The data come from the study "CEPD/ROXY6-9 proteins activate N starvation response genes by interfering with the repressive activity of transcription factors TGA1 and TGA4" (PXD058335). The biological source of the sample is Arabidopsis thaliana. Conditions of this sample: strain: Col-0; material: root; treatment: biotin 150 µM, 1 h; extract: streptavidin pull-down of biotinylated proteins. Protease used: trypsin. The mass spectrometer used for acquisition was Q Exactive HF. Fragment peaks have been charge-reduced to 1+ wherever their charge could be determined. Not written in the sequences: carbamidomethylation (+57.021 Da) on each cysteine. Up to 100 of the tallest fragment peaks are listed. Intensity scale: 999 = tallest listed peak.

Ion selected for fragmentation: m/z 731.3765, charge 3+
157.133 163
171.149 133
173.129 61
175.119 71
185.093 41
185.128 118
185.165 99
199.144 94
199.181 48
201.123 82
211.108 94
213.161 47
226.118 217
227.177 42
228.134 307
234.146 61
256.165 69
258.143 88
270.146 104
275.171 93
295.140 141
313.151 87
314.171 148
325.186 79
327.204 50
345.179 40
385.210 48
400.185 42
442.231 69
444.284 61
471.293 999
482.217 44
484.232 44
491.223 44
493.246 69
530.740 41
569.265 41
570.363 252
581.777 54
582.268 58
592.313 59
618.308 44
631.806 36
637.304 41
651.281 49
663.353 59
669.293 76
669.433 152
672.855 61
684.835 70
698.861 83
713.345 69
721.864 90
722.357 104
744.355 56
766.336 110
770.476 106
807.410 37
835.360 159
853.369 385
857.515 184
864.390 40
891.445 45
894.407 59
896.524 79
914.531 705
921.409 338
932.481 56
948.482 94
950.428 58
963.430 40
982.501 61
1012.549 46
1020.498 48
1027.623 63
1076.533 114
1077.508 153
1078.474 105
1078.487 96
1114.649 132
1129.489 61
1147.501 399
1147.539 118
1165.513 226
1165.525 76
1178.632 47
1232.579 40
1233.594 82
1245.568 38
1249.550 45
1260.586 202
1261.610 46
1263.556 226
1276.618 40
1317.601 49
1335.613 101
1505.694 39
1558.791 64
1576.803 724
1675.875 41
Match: SPHSVEESPQSLGSTVVPVQK (high, 99%)
Mods: none | Chemical formula: C94H154N26O34 | Calculated monoisotopic mass: 2191.1121 Da | Explained intensity: 53% | Bond coverage: 14 of 20
Assigned peaks: 471.29: y4, 914.53: y9, 1147.50: b11-H2O, 853.37: b8, 228.13: VQ internal, 570.36: y5, 1165.51: b11, 226.12: PQ internal, 1260.59: b12-H2O, 857.52: y8, 835.36: b8-H2O, 669.43: y6, 295.14: SPQ-H2O internal, 171.15: VV-CO internal, 1114.65: y11, 766.34: b7, 770.48: y7, 1078.47: b10, 1335.61: b13, 199.14: VV internal, 275.17: y2, 258.14: y2-NH3, 313.15: SPQ internal, 201.12: SL internal, 896.52: y9-H2O, 325.19: PVQ internal, 1027.62: y10, 173.13: SL-CO internal, 950.43: b9, 1317.60: b13-H2O, 400.19: SPQS internal, 185.09: b2, 637.30: b6, 530.74: b10-H2O^2+, 345.18: SLGS internal, 1505.69: b15-H2O